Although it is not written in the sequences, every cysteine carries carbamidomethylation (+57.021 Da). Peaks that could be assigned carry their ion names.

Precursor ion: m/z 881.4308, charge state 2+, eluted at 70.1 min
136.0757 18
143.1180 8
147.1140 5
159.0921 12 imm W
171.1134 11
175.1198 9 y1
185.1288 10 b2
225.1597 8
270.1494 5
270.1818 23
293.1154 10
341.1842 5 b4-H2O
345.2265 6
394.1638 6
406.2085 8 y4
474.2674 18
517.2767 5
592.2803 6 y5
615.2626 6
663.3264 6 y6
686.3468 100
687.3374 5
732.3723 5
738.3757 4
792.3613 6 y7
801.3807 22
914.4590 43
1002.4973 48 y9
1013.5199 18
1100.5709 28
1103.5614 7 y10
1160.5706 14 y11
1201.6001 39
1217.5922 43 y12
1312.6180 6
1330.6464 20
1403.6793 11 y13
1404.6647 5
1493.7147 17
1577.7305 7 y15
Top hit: IASSWGGTPIEAWSSGR, 0.99
Mods: none; Formula: C78H116N22O25; Calculated monoisotopic mass: 1760.8482 Da; Residues the ladder does not order: I1-A2, P9-I10, S14-G16

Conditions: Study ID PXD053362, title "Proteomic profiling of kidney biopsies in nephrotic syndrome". Sample source (organism): Homo sapiens. Enzyme used for proteolysis: trypsin. Recorded with HCD fragmentation (instrument: Orbitrap Exploris 480).